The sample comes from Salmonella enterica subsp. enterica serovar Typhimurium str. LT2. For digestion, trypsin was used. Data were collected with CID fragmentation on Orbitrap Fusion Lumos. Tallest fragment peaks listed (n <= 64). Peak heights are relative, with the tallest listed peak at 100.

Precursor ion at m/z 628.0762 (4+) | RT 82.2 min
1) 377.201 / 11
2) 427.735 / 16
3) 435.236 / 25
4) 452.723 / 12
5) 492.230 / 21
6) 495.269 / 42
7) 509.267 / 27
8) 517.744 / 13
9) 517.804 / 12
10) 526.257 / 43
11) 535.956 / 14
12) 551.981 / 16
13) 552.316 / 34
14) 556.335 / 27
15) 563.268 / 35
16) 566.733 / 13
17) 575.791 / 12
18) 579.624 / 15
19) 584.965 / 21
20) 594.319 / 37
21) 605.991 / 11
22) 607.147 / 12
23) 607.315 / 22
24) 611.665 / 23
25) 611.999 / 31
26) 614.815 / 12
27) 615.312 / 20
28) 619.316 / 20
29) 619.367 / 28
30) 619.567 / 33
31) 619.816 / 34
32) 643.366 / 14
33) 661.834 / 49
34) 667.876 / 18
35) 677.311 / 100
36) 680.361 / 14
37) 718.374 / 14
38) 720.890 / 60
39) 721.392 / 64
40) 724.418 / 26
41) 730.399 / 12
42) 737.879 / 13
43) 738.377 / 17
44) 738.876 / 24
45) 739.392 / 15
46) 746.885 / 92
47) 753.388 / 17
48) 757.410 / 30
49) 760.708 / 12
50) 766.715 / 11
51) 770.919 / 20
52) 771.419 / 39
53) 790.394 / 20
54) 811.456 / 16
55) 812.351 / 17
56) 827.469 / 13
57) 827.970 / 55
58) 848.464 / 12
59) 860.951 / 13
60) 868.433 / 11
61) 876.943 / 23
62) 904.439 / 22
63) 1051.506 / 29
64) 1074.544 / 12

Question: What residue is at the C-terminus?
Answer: Residue: lysine (K).

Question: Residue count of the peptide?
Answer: Residue count: 23.

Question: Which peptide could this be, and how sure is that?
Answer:
1. VIETLSNPYGIATVFNLNADETK	99%

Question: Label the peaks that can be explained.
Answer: 377.20 y3+, 492.23 y4+, 563.27 y5+, 677.31 y6+, 790.39 y7+, 904.44 y8+, 452.72 y8++, 1051.51 y9+, 526.26 y9++, 575.79 y10++, 661.83 y12++, 718.37 y13++, 746.89 y14++, 876.94 y16++, 556.34 b5+, 643.37 b6+, 757.41 b7+, 1074.54 b10+, 517.74 y9-NH3++, 737.88 y14-H2O++, 738.38 y14-NH3++, 868.43 y16-NH3++, 739.39 b7-H2O+, 738.88 y14-NH3++ isotope

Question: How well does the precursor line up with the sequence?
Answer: Calc. m/z 628.0760, error +0.4 ppm.

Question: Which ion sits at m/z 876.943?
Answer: Identity of m/z 876.943: y16++ - the last 16 residues (PYGIATVFNLNADETK), charge 2+.

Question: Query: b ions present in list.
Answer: b5, b6, b7 and b10.